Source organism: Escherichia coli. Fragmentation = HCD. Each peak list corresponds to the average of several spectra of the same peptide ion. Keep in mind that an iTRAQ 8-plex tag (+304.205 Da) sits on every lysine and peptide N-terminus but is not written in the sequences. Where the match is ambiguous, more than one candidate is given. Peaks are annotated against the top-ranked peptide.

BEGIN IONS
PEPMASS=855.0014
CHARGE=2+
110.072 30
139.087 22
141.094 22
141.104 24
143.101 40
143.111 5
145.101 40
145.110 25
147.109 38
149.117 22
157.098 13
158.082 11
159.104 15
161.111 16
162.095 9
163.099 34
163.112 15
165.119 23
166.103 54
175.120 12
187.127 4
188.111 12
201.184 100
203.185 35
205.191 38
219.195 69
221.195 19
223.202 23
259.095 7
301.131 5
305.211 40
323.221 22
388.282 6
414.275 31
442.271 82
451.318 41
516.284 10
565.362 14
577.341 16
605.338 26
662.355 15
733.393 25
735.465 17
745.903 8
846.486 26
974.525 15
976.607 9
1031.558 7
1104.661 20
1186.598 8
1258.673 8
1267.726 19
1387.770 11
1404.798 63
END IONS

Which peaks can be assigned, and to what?
  451.32 y1
  565.36 y2
  735.47 y4
  976.61 y6
  1104.66 y8
  1267.73 y9
  442.27 b1
  605.34 b2
  662.36 b3
  733.39 b4
  846.49 b5
  974.53 b6
  1031.56 b7
  516.28 b7++
  1258.67 b9
  414.28 a1
  577.34 a2
  110.07 imm. H
  305.21 tag ion

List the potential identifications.
1. HYGALQGLNK	99%

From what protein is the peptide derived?
2,3-bisphosphoglycerate-dependent phosphoglycerate mutase (gpmA, P62707), residues 91 to 100.

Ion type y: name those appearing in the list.
y1, y2, y4, y6, y8 and y9.